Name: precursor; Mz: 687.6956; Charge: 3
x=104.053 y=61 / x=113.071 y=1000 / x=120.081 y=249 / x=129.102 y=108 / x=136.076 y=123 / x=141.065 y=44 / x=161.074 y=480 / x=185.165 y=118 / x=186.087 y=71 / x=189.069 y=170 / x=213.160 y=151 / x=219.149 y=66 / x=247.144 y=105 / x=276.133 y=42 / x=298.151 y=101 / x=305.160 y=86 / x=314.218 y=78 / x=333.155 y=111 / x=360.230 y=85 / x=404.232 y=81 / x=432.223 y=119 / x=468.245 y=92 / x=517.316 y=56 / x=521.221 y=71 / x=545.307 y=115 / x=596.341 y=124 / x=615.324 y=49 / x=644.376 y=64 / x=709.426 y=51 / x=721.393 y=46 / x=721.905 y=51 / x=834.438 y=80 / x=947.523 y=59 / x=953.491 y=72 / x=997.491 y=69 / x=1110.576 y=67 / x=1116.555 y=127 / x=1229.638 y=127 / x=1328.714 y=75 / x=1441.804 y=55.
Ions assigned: y3 = 468.245 | y4 = 596.341 | y5 = 709.426 | y7 = 953.491 | y8 = 1116.555 | y9 = 1229.638 | y9(2+) = 615.324 | y10 = 1328.714 | y11 = 1441.804 | y11(2+) = 721.393 | b2 = 189.069 | b6 = 521.221 | a2 = 161.074 | int. VL-28 = 185.165 | int. GGA = 186.087 | int. VL = 213.160 | int. FV-28 = 219.149 | int. FV = 247.144 | int. GAF = 276.133 | int. KK[Carbamidomethyl] = 314.218 | int. GGAF = 333.155 | int. FVL = 360.230 | Imm-M = 104.053 | Imm-F = 120.081 | Imm-Y = 136.076
Rank 1: GMGGAFVLVLYDEIKK[Carbamidomethyl]YT
Confidence: 70%
Alternatives: -
Precursor neutral mass: 2060.065 Da

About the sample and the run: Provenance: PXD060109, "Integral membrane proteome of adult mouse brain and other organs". Organism(s): Mus musculus. The sample: genotype: wild type; material: intestine; extract: integral membrane fraction (carbonate-extracted); time: adult. Peptides were produced with trypsin as the protease.